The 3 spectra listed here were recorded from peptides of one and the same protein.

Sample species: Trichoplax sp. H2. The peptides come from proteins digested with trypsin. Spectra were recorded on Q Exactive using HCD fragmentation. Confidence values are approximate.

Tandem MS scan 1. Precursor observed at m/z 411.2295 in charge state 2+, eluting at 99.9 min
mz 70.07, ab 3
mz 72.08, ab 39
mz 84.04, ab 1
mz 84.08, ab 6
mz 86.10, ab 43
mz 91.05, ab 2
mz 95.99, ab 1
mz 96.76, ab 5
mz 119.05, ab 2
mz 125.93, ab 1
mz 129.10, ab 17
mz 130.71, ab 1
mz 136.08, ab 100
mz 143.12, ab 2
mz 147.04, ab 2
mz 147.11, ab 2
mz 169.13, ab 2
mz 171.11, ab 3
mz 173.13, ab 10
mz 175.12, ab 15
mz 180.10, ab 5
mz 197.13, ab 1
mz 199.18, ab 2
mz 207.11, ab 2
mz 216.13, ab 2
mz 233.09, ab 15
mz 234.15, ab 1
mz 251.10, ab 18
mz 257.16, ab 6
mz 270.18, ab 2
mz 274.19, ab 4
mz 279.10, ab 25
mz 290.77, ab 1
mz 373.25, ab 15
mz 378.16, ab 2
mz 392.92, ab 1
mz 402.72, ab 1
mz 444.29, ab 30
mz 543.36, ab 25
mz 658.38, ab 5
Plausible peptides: {"YDVAVVR": "99%"}
Fragment assignments:
  175.12 y1+
  274.19 y2+
  373.25 y3+
  444.29 y4+
  543.36 y5+
  658.38 y6+
  279.10 b2+
  378.16 b3+
  257.16 y2-NH3+
  251.10 a2+
  402.72 precursor-NH3++
  143.12 internal VA-CO
  171.11 internal VA
  270.18 internal VAV
  72.08 V immonium
  136.08 Y immonium

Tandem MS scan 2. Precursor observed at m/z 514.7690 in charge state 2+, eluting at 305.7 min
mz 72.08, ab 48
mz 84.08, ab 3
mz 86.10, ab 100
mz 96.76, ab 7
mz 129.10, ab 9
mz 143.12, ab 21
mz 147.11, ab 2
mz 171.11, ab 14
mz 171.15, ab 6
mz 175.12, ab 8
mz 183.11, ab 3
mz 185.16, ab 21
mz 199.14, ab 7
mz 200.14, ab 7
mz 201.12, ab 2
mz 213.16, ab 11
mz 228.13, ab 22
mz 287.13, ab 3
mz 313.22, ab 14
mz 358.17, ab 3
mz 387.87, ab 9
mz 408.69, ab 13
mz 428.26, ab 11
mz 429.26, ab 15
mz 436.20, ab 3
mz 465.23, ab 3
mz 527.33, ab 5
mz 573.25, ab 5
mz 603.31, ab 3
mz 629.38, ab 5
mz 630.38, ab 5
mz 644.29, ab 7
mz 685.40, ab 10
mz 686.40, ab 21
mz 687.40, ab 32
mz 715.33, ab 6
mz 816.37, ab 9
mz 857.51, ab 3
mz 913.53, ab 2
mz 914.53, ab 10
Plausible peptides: {"VLTAAHC[Carbamidomethyl]TR": "99%"}
Fragment assignments:
  175.12 y1+
  436.20 y3+
  573.25 y4+
  287.13 y4++
  644.29 y5+
  715.33 y6+
  358.17 y6++
  816.37 y7+
  408.69 y7++
  465.23 y8++
  213.16 b2+
  185.16 a2+
  72.08 V immonium
  86.10 L/I immonium

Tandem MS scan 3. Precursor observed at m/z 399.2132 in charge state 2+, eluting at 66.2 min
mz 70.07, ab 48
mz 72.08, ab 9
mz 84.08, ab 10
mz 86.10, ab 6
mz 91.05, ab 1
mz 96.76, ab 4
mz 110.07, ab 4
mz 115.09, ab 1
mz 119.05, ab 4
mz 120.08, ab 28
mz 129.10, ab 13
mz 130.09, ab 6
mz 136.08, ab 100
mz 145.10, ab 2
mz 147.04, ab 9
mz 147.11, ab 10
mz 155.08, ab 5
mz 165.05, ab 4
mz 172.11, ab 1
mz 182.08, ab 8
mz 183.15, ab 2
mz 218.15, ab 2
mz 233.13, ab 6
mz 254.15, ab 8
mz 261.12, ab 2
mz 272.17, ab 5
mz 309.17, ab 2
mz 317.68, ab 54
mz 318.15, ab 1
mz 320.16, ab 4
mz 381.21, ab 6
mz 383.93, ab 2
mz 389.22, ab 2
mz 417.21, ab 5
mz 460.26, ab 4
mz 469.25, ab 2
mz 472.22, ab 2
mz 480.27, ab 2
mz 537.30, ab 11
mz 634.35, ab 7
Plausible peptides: {"YPGVYAK": "99%"}
Fragment assignments:
  147.11 y1+
  218.15 y2+
  381.21 y3+
  537.30 y5+
  634.35 y6+
  317.68 y6++
  261.12 b2+
  318.15 b3+
  417.21 b4+
  129.10 y1-H2O+
  130.09 y1-NH3+
  309.17 y6-NH3++
  233.13 a2+
  389.22 a4+
  155.08 internal PG
  254.15 internal PGV
  320.16 internal GVY
  70.07 P immonium
  72.08 V immonium
  84.08 K-NH3 immonium
  136.08 Y immonium

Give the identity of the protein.
Peptidase S1 domain-containing protein (TRIADDRAFT_63128, B3S5K1, Trichoplax adhaerens).

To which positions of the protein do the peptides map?
VLTAAHCTR (74-82), YDVAVVR (126-132), YPGVYAK (245-251).

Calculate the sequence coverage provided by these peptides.
Of the 262 residues in the protein, the peptides cover 23, or 9%.